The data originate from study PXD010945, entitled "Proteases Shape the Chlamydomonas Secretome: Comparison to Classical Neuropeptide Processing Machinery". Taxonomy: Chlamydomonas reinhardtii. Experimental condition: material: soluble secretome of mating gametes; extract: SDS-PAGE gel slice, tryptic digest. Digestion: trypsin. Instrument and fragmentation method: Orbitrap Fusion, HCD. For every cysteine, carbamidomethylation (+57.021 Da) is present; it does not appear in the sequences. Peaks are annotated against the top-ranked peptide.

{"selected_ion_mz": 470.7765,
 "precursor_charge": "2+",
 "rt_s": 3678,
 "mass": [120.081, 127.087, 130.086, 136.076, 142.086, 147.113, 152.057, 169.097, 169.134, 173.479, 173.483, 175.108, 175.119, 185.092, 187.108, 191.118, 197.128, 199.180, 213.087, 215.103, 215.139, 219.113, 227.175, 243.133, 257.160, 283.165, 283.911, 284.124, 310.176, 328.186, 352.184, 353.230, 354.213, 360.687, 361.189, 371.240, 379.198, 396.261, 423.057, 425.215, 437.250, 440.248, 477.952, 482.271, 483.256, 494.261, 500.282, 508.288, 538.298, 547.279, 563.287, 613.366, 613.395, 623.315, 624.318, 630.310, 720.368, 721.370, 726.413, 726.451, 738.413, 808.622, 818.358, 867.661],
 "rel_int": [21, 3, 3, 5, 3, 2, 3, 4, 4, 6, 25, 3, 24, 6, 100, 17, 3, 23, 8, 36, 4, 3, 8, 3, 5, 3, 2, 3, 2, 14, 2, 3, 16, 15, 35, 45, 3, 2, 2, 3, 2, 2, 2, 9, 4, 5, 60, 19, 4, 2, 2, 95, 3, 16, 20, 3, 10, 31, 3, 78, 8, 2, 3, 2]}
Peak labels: 169.134 -> int. PV-CO, 175.119 -> y1, 187.108 -> a2, 197.128 -> int. PV, 199.180 -> int. II-CO, 215.103 -> b2, 215.139 -> int. IE-CO, 227.175 -> int. II, 243.133 -> int. IE, 257.160 -> y2-NH3, 310.176 -> b3-H2O, 328.186 -> b3, 353.230 -> y3-H2O, 354.213 -> y3-NH3, 371.240 -> y3, 482.271 -> y4-H2O, 483.256 -> y4-NH3, 500.282 -> y4, 613.366 -> y5, 726.451 -> y6
Top candidate: DVIIEPVR
Chance of being right: 99%
Share of listed intensity explained: 62%
Backbone bonds with an ion: 5 of 7
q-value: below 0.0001
Measured neutral mass: 939.538 Da
Stretches of unproven order: D1-V2, P6-V7
Apparently also in the isolation window: AFPDAYVR, charge 2, m/z 469.74; its peaks: 219.113 -> b2, 437.250 -> y3, 508.288 -> y4, 623.315 -> y5, 720.368 -> y6